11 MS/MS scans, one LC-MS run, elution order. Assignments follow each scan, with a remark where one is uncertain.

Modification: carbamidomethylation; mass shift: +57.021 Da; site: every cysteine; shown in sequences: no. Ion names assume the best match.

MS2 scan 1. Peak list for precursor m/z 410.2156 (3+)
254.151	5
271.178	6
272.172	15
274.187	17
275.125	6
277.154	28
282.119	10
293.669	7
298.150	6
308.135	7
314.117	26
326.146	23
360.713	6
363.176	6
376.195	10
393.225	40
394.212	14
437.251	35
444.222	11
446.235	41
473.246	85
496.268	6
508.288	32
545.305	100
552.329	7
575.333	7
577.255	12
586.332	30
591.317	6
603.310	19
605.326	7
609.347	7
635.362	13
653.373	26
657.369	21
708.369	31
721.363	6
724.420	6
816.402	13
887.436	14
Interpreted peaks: 816.40 -> y8, 887.44 -> y9, 444.22 -> y9^2
ID: IEVAGSTHVGMK
Match confidence: uncertain, 60%

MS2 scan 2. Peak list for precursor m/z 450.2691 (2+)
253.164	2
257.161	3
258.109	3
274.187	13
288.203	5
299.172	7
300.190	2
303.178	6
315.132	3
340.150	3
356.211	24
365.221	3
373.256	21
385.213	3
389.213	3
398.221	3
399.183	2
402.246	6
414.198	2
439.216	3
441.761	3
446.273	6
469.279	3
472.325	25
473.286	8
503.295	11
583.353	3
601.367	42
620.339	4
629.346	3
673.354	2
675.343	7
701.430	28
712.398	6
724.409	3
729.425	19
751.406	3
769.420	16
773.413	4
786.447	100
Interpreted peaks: 274.19 -> y2, 373.26 -> y3, 472.33 -> y4, 601.37 -> y5, 729.43 -> y6, 786.45 -> y7, 299.17 -> b3, 257.16 -> y2-17, 583.35 -> y5-18, 712.40 -> y6-17, 356.21 -> y6-18^2, 769.42 -> y7-17, 385.21 -> y7-17^2, 441.76 -> p-17^2, 258.11 -> internal-QE, 315.13 -> internal-GQE, 414.20 -> internal-GQEV
ID: IGQEVVVR
Match confidence: secure, 99%
Theoretical neutral mass: 898.5236 Da; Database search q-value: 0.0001; Order not shown by the fragments: V7-R8

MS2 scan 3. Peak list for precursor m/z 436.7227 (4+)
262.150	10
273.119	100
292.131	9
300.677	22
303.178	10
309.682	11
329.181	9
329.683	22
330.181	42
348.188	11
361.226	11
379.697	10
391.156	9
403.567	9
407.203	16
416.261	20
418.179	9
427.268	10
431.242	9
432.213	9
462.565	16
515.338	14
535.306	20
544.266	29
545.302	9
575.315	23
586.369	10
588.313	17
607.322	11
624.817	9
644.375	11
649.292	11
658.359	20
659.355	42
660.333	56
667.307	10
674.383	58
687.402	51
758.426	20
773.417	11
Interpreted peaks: 262.15 -> y2, 309.68 -> y5^2, 624.82 -> y10^2, 462.57 -> y11^3, 544.27 -> y14^3, 300.68 -> y5-18^2
ID: LSSAHLCLEDEKVSR
Match confidence: probable, 90%
Theoretical neutral mass: 1742.8621 Da; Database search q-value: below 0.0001; Order not shown by the fragments: S2-A4, L6-D10, E11-V13, S14-R15

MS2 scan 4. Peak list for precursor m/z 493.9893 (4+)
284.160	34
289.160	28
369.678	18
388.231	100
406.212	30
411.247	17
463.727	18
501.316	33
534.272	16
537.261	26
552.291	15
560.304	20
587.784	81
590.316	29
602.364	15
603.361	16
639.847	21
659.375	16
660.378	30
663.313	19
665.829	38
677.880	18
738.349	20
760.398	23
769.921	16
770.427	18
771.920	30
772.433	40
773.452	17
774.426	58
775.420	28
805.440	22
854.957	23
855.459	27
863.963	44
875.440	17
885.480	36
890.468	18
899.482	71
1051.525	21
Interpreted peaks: 411.25 -> y3, 406.21 -> y6^2, 463.73 -> y7^2, 537.26 -> y8^2, 587.78 -> y9^2, 665.83 -> y11^2
ID: EALEAEGVTFDERDHVR
Match confidence: probable, 90%
Theoretical neutral mass: 1971.9286 Da; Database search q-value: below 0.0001; Protein: 6-O-methylguanine DNA methyltransferase, DNA-binding domain protein (MXAN_3403, Q1D6X3); Order not shown by the fragments: E1-E6, G7-V8, E12-D14, H15-R17

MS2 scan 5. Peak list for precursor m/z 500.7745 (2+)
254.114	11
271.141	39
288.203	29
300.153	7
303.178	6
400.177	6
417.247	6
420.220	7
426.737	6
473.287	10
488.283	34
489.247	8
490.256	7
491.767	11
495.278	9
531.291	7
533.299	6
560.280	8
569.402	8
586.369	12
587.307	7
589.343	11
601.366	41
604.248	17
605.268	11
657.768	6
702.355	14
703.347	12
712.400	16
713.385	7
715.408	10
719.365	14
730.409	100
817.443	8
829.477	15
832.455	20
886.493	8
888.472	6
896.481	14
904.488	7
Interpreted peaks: 288.20 -> y2, 417.25 -> y3, 488.28 -> y4, 601.37 -> y5, 730.41 -> y6, 829.48 -> y7, 886.49 -> y8, 271.14 -> b3, 400.18 -> b4, 712.40 -> y6-18, 713.39 -> y6-17, 254.11 -> b3-17, 491.77 -> p-18^2
ID: NGVEIAELR
Match confidence: secure, 99%
Theoretical neutral mass: 999.5349 Da; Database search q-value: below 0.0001; Order not shown by the fragments: L8-R9

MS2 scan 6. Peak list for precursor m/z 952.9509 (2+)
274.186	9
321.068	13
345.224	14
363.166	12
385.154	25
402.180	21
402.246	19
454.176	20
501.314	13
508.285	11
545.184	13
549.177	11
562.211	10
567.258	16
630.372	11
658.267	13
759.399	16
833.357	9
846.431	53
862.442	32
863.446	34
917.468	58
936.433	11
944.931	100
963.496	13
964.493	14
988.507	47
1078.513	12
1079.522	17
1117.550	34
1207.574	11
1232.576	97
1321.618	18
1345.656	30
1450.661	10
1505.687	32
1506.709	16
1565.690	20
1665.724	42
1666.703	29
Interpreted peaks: 345.22 -> y3, 508.29 -> y4, 862.44 -> y7, 963.50 -> y8, 1078.51 -> y9, 863.45 -> y7 M+1, 964.49 -> y8 M+1, 1079.52 -> y9 M+1
ID: LNIDENQDTPQEYGIR
Match confidence: probable, 90%
Theoretical neutral mass: 1903.8912 Da; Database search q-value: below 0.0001; Protein: Thioredoxin (trxA, A0A4Y6AKC0); Order not shown by the fragments: L1-Q7, P10-E12, G14-R16

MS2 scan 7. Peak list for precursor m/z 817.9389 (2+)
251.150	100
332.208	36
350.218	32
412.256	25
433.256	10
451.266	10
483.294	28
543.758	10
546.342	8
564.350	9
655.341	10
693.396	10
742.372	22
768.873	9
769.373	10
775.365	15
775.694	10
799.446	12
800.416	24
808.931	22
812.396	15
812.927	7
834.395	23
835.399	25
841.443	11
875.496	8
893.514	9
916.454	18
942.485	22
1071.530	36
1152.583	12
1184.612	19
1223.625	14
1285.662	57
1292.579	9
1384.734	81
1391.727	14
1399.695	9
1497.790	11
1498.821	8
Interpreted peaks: 412.26 -> y4, 483.29 -> y5, 655.34 -> y7, 742.37 -> y8, 841.44 -> y9, 942.49 -> y10, 1071.53 -> y11, 1184.61 -> y12, 1285.66 -> y13, 1384.73 -> y14, 251.15 -> b2, 350.22 -> b3, 451.27 -> b4, 564.35 -> b5, 693.40 -> b6, 893.51 -> b8, 1152.58 -> b11, 1223.63 -> b12, 1391.73 -> b14, 332.21 -> b3-18, 433.26 -> b4-18, 546.34 -> b5-18, 875.50 -> b8-18, 808.93 -> p-18^2
ID: HLVTLETVSGDAPAPK
Match confidence: secure, 99%
Theoretical neutral mass: 1633.8675 Da; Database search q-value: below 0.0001; Protein: Large ribosomal subunit protein uL30 (rpmD, Q1D757); Order not shown by the fragments: H1-L2, G10-D11, P13-A14, P15-K16

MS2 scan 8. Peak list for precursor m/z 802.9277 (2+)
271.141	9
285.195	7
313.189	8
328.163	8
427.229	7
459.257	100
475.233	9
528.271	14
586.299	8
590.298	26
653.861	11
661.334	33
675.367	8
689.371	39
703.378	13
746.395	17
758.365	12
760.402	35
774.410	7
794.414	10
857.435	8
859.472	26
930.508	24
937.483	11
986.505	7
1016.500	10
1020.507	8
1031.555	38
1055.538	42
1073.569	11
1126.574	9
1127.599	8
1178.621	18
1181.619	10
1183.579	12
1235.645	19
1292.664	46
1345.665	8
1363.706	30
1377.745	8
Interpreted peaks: 459.26 -> y4, 590.30 -> y5, 661.33 -> y6, 760.40 -> y7, 859.47 -> y8, 930.51 -> y9, 1031.56 -> y10, 1178.62 -> y11, 1235.65 -> y12, 1292.66 -> y13, 1363.71 -> y14, 313.19 -> b4, 427.23 -> b6, 285.20 -> a4, 794.41 -> p-17^2
ID: AAVAGGFTAVVAMPNTK
Match confidence: secure, 99%
Theoretical neutral mass: 1603.8392 Da; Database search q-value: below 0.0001; Protein: Dihydroorotase (pyrC, A0A7Y4IDD4); Order not shown by the fragments: A1-V3, P14-K17

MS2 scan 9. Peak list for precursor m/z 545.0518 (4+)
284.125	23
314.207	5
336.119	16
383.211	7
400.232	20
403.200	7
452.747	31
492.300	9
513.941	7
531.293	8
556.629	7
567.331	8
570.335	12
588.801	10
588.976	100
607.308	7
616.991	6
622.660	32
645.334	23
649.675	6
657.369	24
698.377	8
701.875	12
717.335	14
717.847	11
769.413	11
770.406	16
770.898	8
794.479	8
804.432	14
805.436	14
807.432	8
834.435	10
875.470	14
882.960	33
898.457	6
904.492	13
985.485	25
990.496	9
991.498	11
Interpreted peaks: 645.33 -> y11^2, 701.88 -> y12^2, 770.41 -> y13^2, 513.94 -> y13^3, 834.44 -> y15^2, 556.63 -> y15^3, 882.96 -> y16^2, 588.98 -> y16^3, 622.66 -> y17^3, 492.30 -> b10-18^2, 314.21 -> internal-LVT
ID: VLVTPGAHILSFEVNRPGDR
Match confidence: probable, 90%
Theoretical neutral mass: 2176.1753 Da; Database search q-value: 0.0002; Protein: Uncharacterized protein (MXAN_3457, Q1D6R9); Order not shown by the fragments: V1-V3, G6-A7, L10-R20

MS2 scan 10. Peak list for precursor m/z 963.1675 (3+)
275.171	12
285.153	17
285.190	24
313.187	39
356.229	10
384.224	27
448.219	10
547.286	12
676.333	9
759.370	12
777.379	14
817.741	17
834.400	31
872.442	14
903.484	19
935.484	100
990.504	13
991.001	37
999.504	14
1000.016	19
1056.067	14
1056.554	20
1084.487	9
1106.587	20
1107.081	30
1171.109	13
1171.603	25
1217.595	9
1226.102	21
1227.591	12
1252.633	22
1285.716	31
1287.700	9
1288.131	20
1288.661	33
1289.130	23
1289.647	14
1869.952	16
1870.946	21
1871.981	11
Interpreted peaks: 275.17 -> y3, 834.40 -> y8, 1285.72 -> y12, 1869.95 -> y18, 935.48 -> y18^2, 999.50 -> y19^2, 1056.07 -> y20^2, 1106.59 -> y21^2, 1171.11 -> y22^2, 1252.63 -> y23^2, 313.19 -> b4, 384.22 -> b5, 547.29 -> b6, 676.33 -> b7, 777.38 -> b8, 356.23 -> y4-18, 903.48 -> y18-64^2, 990.50 -> y19-18^2, 991.00 -> y19-17^2, 759.37 -> b8-18, 872.44 -> b9-18, 285.19 -> a4, 1107.08 -> y21^2 M+1, 1171.60 -> y22^2 M+1, 1870.95 -> y18 M+1
ID: AAAVAYETLQPDDGSLPLLKPM[+15.9949]SEVAGK
Match confidence: probable, 90%
Theoretical neutral mass: 2886.4685 Da; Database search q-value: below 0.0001; Order not shown by the fragments: A1-V4, P11-L16, P17-K20, P21-V25, A26-K28

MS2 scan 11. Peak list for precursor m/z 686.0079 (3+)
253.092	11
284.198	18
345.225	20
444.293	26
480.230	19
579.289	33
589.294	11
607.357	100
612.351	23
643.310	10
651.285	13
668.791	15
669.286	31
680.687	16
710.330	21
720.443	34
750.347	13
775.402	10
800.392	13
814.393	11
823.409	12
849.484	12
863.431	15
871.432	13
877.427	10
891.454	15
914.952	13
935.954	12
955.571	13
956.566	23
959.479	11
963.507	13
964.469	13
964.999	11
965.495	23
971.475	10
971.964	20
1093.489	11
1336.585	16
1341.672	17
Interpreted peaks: 345.23 -> y3, 444.29 -> y4, 607.36 -> y5, 720.44 -> y6, 849.48 -> y7, 963.51 -> y8, 971.96 -> y17^2, 643.31 -> b6, 877.43 -> b8, 964.47 -> b9, 1093.49 -> b10, 1336.59 -> b12, 668.79 -> b12^2
ID: IGTSHFSFSENEIYVLGR
Match confidence: secure, 99%
Theoretical neutral mass: 2055.0062 Da; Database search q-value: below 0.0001; Protein: Lipoprotein (MXAN_2277, Q1DA25); Order not shown by the fragments: G2-F6, S7-F8, L16-R18
Apparently also in the isolation window: HDVQVMIEGPGHVPMHLIQENMTK/4 at m/z 685.84, with 253.09 -> b2, 579.29 -> b5, 710.33 -> b6, 750.35 -> y6, 823.41 -> b7, 863.43 -> y7, 1341.67 -> y11

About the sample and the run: The sample originates from Myxococcus xanthus. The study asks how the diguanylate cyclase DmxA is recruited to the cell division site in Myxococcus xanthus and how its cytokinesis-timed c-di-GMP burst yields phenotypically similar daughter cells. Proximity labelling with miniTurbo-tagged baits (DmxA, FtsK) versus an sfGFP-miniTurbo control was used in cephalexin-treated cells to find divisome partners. Sample conditions: material: cells; treatment: biotin 100 µM and cephalexin 35 µg/ml; time: 4 h; medium: 1% CTT liquid medium; extract: streptavidin enrichment of biotinylated proteins, on-bead tryptic digest. Digestion: trypsin. Acquisition details: instrument Orbitrap Exploris 480, fragmentation HCD.